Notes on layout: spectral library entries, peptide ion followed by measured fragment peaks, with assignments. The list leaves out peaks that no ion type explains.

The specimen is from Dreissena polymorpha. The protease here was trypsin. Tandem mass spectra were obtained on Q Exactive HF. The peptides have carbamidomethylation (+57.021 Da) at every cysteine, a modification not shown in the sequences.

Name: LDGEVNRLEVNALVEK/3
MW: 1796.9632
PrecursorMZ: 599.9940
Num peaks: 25
129.102 100 y1-H2O
130.086 42 y1-NH3
147.113 65 y1
185.166 6 LV-CO internal
201.124 58 a2
213.161 8 LV internal
214.118 8 VN internal
229.118 49 b2
243.134 5 LE internal
258.144 51 a3
276.155 29 y2
286.138 6 b3
375.225 30 y3
488.303 15 y4
559.343 8 y5
692.402 8 y12++
766.382 6 b7-H2O
772.457 7 y7
785.436 24 y14++
842.948 24 y15++
897.483 6 b8
1267.713 6 y11-NH3
1282.671 6 a12
1310.666 22 b12
1423.746 6 b13
Reliability: very high

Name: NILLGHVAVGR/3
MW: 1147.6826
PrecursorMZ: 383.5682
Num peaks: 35
86.097 100 immonium L/I
87.056 6 a1
110.071 31 immonium H
112.087 2 immonium R-NH3
129.102 16 VG-CO internal
143.118 2 LG-CO internal
157.097 2 VG internal
158.092 4 y1-NH3
167.093 12 GH-CO internal
171.113 4 LG internal
175.118 14 y1
195.087 27 GH internal
199.180 25 IL-CO internal
200.139 83 a2
209.140 6 HV-CO internal
215.113 5 y2-NH3
227.176 6 IL internal
228.136 9 b2
232.140 8 y2
237.134 5 HV internal
294.154 7 GHV internal
308.171 13 LGH internal
319.690 28 y6++
331.209 13 y3
348.201 28 y7++
365.190 2 GHVA internal
402.245 68 y4
404.743 20 y8++
407.241 2 LGHV internal
421.257 2 LLGH internal
461.283 4 y9++
501.314 52 y5
638.371 7 y6
695.395 33 y7
808.475 6 y8
Reliability: very high